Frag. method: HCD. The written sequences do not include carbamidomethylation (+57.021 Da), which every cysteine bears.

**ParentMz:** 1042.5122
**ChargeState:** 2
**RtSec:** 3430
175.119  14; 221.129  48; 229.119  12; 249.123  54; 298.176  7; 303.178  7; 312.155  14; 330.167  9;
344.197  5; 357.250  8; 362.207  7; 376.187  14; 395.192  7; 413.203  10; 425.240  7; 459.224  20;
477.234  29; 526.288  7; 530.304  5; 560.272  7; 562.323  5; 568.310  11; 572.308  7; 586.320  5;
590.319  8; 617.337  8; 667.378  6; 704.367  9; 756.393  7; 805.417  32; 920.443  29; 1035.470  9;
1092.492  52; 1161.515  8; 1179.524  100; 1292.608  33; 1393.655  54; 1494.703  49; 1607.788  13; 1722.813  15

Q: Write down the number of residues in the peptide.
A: 19 amino acid residues.

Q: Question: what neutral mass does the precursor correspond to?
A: Evaluating 2 × (m/z − 1.00728) gives 2083.010 Da.

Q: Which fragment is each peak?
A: y1 at 175.119; y2 at 303.178; y4 at 530.304; y5 at 617.337; y6 at 704.367; y7 at 805.417; y8 at 920.443; y9 at 1035.470; y10 at 1092.492; y11 at 1179.524; y12 at 1292.608; y13 at 1393.655; y14 at 1494.703; y15 at 1607.788; y16 at 1722.813; b2 at 249.123; b3 at 362.207; b4 at 477.234; b5 at 590.319; y11-18 at 1161.515; b3-18 at 344.197; b4-18 at 459.224; b5-18 at 572.308; a2 at 221.129; a5 at 562.323; internal ID at 229.119; internal DLT-18 at 312.155; internal DLT at 330.167; internal FID at 376.187

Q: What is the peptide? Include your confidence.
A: TFIDLTTLSGDDTSSNIQR
Confidence: secure
Other possibilities: -